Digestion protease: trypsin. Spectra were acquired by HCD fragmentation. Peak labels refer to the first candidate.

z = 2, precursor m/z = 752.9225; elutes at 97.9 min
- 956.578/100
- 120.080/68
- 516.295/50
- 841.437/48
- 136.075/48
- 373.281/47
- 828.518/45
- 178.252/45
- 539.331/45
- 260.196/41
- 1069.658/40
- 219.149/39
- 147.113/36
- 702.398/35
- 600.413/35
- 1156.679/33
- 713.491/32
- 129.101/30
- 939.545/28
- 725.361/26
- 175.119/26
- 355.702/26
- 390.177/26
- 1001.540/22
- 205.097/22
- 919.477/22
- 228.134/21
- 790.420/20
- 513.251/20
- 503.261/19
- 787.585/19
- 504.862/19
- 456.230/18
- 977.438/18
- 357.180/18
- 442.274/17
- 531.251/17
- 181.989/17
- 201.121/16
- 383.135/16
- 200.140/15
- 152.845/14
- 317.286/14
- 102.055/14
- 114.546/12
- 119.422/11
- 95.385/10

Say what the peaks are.
147.11 y1+
260.20 y2+
373.28 y3+
600.41 y5+
713.49 y6+
828.52 y7+
956.58 y8+
1069.66 y9+
205.10 b2+
129.10 y1-H2O+
939.55 y8-NH3+
531.25 b6-H2O+
120.08 immonium F

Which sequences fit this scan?
FGSGSIQDIQVILK (confidence 99%)

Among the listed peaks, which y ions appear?
y1, y2, y3, y5, y6, y7, y8 and y9.

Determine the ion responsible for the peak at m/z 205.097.
The annotation at m/z 205.097 is b2+, which stands for the first 2 residues (FG), charge 1+.